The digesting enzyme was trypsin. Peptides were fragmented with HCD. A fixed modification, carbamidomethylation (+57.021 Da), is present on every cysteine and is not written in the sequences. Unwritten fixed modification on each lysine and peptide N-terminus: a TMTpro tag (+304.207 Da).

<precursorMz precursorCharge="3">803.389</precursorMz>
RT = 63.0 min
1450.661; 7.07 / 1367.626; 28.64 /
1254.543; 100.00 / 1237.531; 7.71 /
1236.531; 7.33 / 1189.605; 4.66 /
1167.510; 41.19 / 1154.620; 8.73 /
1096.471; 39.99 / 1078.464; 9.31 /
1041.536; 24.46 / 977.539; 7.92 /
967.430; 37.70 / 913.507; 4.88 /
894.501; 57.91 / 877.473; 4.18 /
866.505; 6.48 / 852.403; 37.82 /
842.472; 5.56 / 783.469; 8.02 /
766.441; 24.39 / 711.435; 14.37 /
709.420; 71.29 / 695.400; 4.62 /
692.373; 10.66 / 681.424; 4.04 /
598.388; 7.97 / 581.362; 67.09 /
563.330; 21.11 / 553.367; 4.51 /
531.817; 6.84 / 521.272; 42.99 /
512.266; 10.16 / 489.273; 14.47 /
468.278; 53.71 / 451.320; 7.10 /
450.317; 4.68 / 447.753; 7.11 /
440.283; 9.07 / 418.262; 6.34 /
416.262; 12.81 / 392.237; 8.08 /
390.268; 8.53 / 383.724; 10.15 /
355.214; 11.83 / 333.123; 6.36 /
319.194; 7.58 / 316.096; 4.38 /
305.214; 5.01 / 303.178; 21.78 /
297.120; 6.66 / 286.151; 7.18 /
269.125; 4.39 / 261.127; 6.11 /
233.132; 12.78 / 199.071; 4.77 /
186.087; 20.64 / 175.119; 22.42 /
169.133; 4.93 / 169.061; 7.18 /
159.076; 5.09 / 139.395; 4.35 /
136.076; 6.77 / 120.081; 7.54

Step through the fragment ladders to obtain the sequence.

The 3+ precursor ion, m/z 803.389, has neutral mass 2407.145 Da.

Start at 19.018 (water plus a proton) and follow the y series from the C-terminus:
y1 175.119: +156.101 = R
y2 303.178: +128.059 = Q
y3 416.262: +113.084 = L/I
y4 563.330: +147.068 = F
y5 692.373: +129.043 = E
y6 852.403: +160.030 = C(+57.02)
y7 967.430: +115.027 = D
y8 1096.471: +129.041 = E
y9 1167.510: +71.039 = A
y10 1254.543: +87.033 = S
y11 1367.626: +113.083 = L/I
Interval from the last y ion to the full peptide (MH+): 1040.53 = an unassigned stretch

b series, N-terminal end first, starting from the mass of a proton (1.007):
b1 468.278: +467.271 = Y with the terminal +304.21
b2 581.362: +113.084 = L/I
b3 709.420: +128.058 = Q
b4 766.441: +57.021 = G
b5 894.501: +128.060 = Q
b6 1041.536: +147.035 = M(+15.99)
b7 1154.620: +113.084 = L/I

The matching sequence is YLQGQM[+15.9949]ISAEDCEFIQR, which has a calculated mass of 2407.147 Da. Caveat: nothing in these steps tells L from I.

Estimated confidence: very high
Assignments: 175.12 = y1 | 303.18 = y2 | 416.26 = y3 | 563.33 = y4 | 692.37 = y5 | 852.40 = y6 | 967.43 = y7 | 1096.47 = y8 | 1167.51 = y9 | 1254.54 = y10 | 1367.63 = y11 | 468.28 = b1 | 581.36 = b2 | 709.42 = b3 | 766.44 = b4 | 894.50 = b5 | 1041.54 = b6 | 1154.62 = b7 | 286.15 = y2-NH3 | 1078.46 = y8-H2O | 1236.53 = y10-H2O | 1450.66 = y12-CH4SO | 877.47 = b5-NH3 | 977.54 = b6-CH4SO | 440.28 = a1 | 553.37 = a2 | 681.42 = a3 | 866.51 = a5 | 159.08 = int SA | 186.09 = int QG | 233.13 = int M[+15.9949]I-CO | 261.13 = int M[+15.9949]I | 333.12 = int GQM[+15.9949] | 120.08 = imm(F) | 136.08 = imm(Y) | 305.21 = whole tag | 1237.53 = y10-H2O isotope